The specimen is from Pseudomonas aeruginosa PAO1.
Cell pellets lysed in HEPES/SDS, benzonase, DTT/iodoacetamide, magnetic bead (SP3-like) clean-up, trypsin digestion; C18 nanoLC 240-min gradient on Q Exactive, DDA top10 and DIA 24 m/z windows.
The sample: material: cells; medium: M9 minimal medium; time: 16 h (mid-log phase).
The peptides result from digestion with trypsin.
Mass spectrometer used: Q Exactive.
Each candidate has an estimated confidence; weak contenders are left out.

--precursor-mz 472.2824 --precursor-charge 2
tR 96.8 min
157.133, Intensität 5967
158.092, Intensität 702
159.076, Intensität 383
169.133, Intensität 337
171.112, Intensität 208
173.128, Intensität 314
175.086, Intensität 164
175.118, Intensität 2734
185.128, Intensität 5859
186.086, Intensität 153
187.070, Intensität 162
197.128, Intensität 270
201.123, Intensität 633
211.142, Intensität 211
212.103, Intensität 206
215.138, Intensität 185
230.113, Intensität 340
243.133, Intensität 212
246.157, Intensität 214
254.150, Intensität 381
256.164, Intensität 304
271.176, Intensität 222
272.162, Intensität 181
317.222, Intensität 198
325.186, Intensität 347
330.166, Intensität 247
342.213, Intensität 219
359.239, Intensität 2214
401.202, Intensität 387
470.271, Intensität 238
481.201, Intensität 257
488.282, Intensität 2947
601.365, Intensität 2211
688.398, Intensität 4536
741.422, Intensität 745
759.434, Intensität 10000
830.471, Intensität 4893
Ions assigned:
157.133: a2
158.092: y1-NH3
159.076: int AS
173.128: int SL-CO
175.118: y1
185.128: b2
201.123: int SL
212.103: int AAS-H2O
215.138: int LE-CO
230.113: int AAS
243.133: int LE
254.150: int ASL-H2O
256.164: b3
271.176: y2-NH3
272.162: int ASL
325.186: b4-H2O
330.166: int SLE
342.213: y3-NH3
359.239: y3
401.202: int ASLE
470.271: y4-H2O
488.282: y4
601.365: y5
688.398: y6
741.422: y7-H2O
759.434: y7
830.471: y8
Leading candidate: LAASLEALR
Assignment confidence: secure, 99%
Close rivals: none in contention
Formula: C41H74N12O13; From protein: Heme biosynthesis operon protein HemX (PA5258, Q9HTT7); Order taken from the database: A7-L8